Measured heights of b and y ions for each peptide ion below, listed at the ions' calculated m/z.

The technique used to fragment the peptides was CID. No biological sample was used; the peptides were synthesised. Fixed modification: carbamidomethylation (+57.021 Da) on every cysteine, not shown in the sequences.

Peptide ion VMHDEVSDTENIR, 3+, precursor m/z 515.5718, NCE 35
- 175.119; I=11 = y(1)
- 231.116; I=13 = b(2)
- 242.105; I=2 = b(4) 2+
- 266.148; I=5 = y(4) 2+
- 288.203; I=17 = y(2)
- 306.626; I=3 = b(5) 2+
- 316.672; I=39 = y(5) 2+
- 356.160; I=41 = b(6) 2+
- 368.175; I=10 = b(3)
- 374.185; I=28 = y(6) 2+
- 399.676; I=49 = b(7) 2+
- 402.246; I=100 = y(3)
- 417.701; I=56 = y(7) 2+
- 457.190; I=90 = b(8) 2+
- 467.235; I=23 = y(8) 2+
- 507.713; I=100 = b(9) 2+
- 531.289; I=85 = y(4)
- 572.235; I=51 = b(10) 2+
- 589.270; I=1 = y(10) 2+
- 612.245; I=30 = b(5)
- 629.256; I=23 = b(11) 2+
- 632.336; I=80 = y(5)
- 657.800; I=7 = y(11) 2+
- 685.798; I=18 = b(12) 2+
- 711.313; I=86 = b(6)
- 723.320; I=7 = y(12) 2+
- 747.363; I=40 = y(6)
- 798.345; I=38 = b(7)
- 834.395; I=30 = y(7)
- 913.372; I=27 = b(8)
- 933.464; I=3 = y(8)
- 1014.420; I=5 = b(9)

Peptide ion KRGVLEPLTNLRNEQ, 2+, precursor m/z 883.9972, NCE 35
- 276.119; I=1 = y(2)
- 285.203; I=4 = b(2)
- 342.225; I=1 = b(3)
- 390.162; I=1 = y(3)
- 441.293; I=2 = b(4)
- 447.282; I=1 = b(8) 2+
- 494.265; I=1 = y(8) 2+
- 497.806; I=1 = b(9) 2+
- 542.791; I=1 = y(9) 2+
- 546.263; I=2 = y(4)
- 554.377; I=7 = b(5)
- 607.312; I=1 = y(10) 2+
- 611.369; I=2 = b(11) 2+
- 659.347; I=4 = y(5)
- 663.854; I=1 = y(11) 2+
- 683.420; I=51 = b(6)
- 689.420; I=15 = b(12) 2+
- 713.388; I=1 = y(12) 2+
- 746.441; I=13 = b(13) 2+
- 773.390; I=3 = y(6)
- 780.473; I=2 = b(7)
- 810.963; I=100 = b(14) 2+
- 819.950; I=60 = y(14) 2+
- 893.557; I=3 = b(8)
- 987.522; I=1 = y(8)
- 994.604; I=1 = b(9)
- 1084.575; I=69 = y(9)
- 1108.647; I=4 = b(10)
- 1213.617; I=6 = y(10)
- 1221.731; I=3 = b(11)
- 1326.701; I=5 = y(11)
- 1377.833; I=1 = b(12)
- 1425.770; I=3 = y(12)
- 1482.791; I=19 = y(13)
- 1491.875; I=1 = b(13)
- 1620.918; I=1 = b(14)
- 1638.892; I=1 = y(14)

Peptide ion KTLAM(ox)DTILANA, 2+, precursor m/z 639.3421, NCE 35
- 204.098; I=9 = y(2)
- 230.150; I=1 = b(2)
- 275.135; I=7 = y(3)
- 343.234; I=2 = b(3)
- 388.219; I=10 = y(4)
- 389.194; I=2 = b(7) 2+
- 414.271; I=3 = b(4)
- 445.736; I=2 = b(8) 2+
- 501.303; I=3 = y(5)
- 502.278; I=12 = b(9) 2+
- 537.797; I=32 = b(10) 2+
- 561.307; I=4 = b(5)
- 594.818; I=100 = b(11) 2+
- 602.351; I=2 = y(6)
- 676.333; I=2 = b(6)
- 717.378; I=1 = y(7)
- 777.381; I=5 = b(7)
- 864.413; I=1 = y(8)
- 890.465; I=36 = b(8)
- 935.450; I=1 = y(9)
- 1003.549; I=34 = b(9)
- 1048.534; I=1 = y(10)
- 1074.586; I=41 = b(10)
- 1149.582; I=3 = y(11)
- 1188.629; I=1 = b(11)

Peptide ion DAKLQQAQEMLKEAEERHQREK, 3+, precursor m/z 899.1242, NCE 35
- 276.155; I=1 = y(2)
- 315.166; I=2 = b(3)
- 349.191; I=1 = y(5) 2+
- 427.241; I=8 = y(6) 2+
- 428.250; I=15 = b(4)
- 432.257; I=1 = y(3)
- 442.235; I=1 = b(8) 2+
- 491.762; I=7 = y(7) 2+
- 556.284; I=5 = y(8) 2+
- 556.309; I=5 = b(5)
- 560.315; I=1 = y(4)
- 572.277; I=1 = b(10) 2+
- 591.802; I=10 = y(9) 2+
- 628.819; I=1 = b(11) 2+
- 656.324; I=3 = y(10) 2+
- 684.367; I=3 = b(6)
- 697.374; I=6 = y(5)
- 720.371; I=3 = y(11) 2+
- 755.405; I=3 = b(7)
- 776.913; I=4 = y(12) 2+
- 792.906; I=1 = b(14) 2+
- 842.433; I=13 = y(13) 2+
- 853.475; I=5 = y(6)
- 883.463; I=4 = b(8)
- 906.955; I=6 = y(14) 2+
- 970.984; I=21 = y(15) 2+
- 982.518; I=3 = y(7)
- 999.999; I=2 = b(17) 2+
- 1006.503; I=58 = y(16) 2+
- 1012.506; I=2 = b(9)
- 1070.532; I=70 = y(17) 2+
- 1111.560; I=1 = y(8)
- 1132.558; I=1 = b(19) 2+
- 1134.561; I=100 = y(18) 2+
- 1143.546; I=1 = b(10)
- 1182.597; I=14 = y(9)
- 1191.103; I=99 = y(19) 2+
- 1210.609; I=2 = b(20) 2+
- 1255.151; I=1 = y(20) 2+
- 1256.630; I=2 = b(11)
- 1275.130; I=1 = b(21) 2+
- 1290.669; I=1 = y(21) 2+
- 1311.640; I=1 = y(10)
- 1384.725; I=1 = b(12)
- 1513.768; I=1 = b(13)
- 1552.819; I=1 = y(12)
- 1584.805; I=1 = b(14)
- 1713.848; I=2 = b(15)
- 1812.902; I=1 = y(14)
- 1842.890; I=1 = b(16)

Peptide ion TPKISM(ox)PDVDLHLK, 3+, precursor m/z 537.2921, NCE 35
- 199.108; I=9 = b(2)
- 199.132; I=9 = y(3) 2+
- 220.647; I=1 = b(4) 2+
- 260.197; I=9 = y(2)
- 264.163; I=2 = b(5) 2+
- 313.187; I=3 = y(5) 2+
- 327.203; I=3 = b(3)
- 337.681; I=15 = b(6) 2+
- 362.721; I=21 = y(6) 2+
- 386.207; I=4 = b(7) 2+
- 397.256; I=10 = y(3)
- 420.235; I=8 = y(7) 2+
- 440.287; I=11 = b(4)
- 443.721; I=49 = b(8) 2+
- 468.761; I=100 = y(8) 2+
- 493.255; I=25 = b(9) 2+
- 510.340; I=52 = y(4)
- 542.279; I=4 = y(9) 2+
- 550.768; I=6 = b(10) 2+
- 585.795; I=5 = y(10) 2+
- 607.310; I=7 = b(11) 2+
- 625.367; I=59 = y(5)
- 642.337; I=9 = y(11) 2+
- 674.354; I=81 = b(6)
- 706.384; I=36 = y(12) 2+
- 724.435; I=51 = y(6)
- 732.382; I=22 = b(13) 2+
- 771.407; I=4 = b(7)
- 839.462; I=10 = y(7)
- 886.434; I=9 = b(8)
- 936.515; I=38 = y(8)
- 985.502; I=1 = b(9)
- 1083.550; I=1 = y(9)
- 1100.529; I=1 = b(10)
- 1213.613; I=1 = b(11)

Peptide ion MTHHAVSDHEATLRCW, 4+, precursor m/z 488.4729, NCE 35
- 193.422; I=1 = b(5) 3+
- 205.097; I=12 = y(1)
- 226.444; I=1 = b(6) 3+
- 233.095; I=8 = b(2)
- 254.110; I=3 = b(4) 2+
- 261.118; I=1 = y(3) 2+
- 289.629; I=10 = b(5) 2+
- 317.660; I=3 = y(4) 2+
- 339.163; I=1 = b(6) 2+
- 339.484; I=33 = b(9) 3+
- 358.171; I=2 = y(8) 3+
- 365.128; I=7 = y(2)
- 368.184; I=8 = y(5) 2+
- 370.154; I=5 = b(3)
- 382.679; I=100 = b(7) 2+
- 396.514; I=2 = y(9) 3+
- 403.703; I=4 = y(6) 2+
- 425.524; I=4 = y(10) 3+
- 439.860; I=18 = b(12) 3+
- 440.193; I=18 = b(8) 2+
- 458.547; I=7 = y(11) 3+
- 468.224; I=4 = y(7) 2+
- 477.554; I=9 = b(13) 3+
- 482.226; I=1 = y(12) 3+
- 507.213; I=17 = b(4)
- 508.722; I=35 = b(9) 2+
- 521.229; I=23 = y(3)
- 527.912; I=32 = y(13) 3+
- 529.588; I=3 = b(14) 3+
- 536.753; I=13 = y(8) 2+
- 578.250; I=7 = b(5)
- 582.931; I=15 = b(15) 3+
- 594.267; I=4 = y(9) 2+
- 634.313; I=21 = y(4)
- 637.783; I=59 = y(10) 2+
- 659.286; I=7 = b(12) 2+
- 677.319; I=2 = b(6)
- 687.317; I=34 = y(11) 2+
- 715.828; I=1 = b(13) 2+
- 722.836; I=26 = y(12) 2+
- 735.361; I=51 = y(5)
- 764.351; I=1 = b(7)
- 791.365; I=46 = y(13) 2+
- 806.398; I=41 = y(6)
- 879.378; I=5 = b(8)
- 910.418; I=1 = y(15) 2+
- 935.440; I=6 = y(7)
- 1016.437; I=1 = b(9)
- 1072.499; I=1 = y(8)
- 1274.558; I=1 = y(10)
- 1373.627; I=1 = y(11)